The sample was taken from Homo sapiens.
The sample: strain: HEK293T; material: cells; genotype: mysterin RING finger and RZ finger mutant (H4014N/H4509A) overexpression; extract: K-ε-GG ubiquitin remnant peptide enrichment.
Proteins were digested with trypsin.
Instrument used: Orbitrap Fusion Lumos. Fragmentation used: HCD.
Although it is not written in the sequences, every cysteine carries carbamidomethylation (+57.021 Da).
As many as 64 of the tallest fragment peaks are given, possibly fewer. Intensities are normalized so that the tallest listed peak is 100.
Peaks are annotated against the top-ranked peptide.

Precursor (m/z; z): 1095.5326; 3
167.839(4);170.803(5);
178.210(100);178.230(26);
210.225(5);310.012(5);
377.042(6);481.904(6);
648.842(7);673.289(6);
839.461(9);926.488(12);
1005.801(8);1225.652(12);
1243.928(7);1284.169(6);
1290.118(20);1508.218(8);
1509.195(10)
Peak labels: 648.842 (y11^2) | 839.461 (y7) | 926.488 (y8) | 1005.801 (y26^3) | 1225.652 (y10) | 1508.218 (y26^2)
Candidate peptides:
1) GVIPSSLFLQDDEDDDELAGK(gg)SPEDLPLR	tentative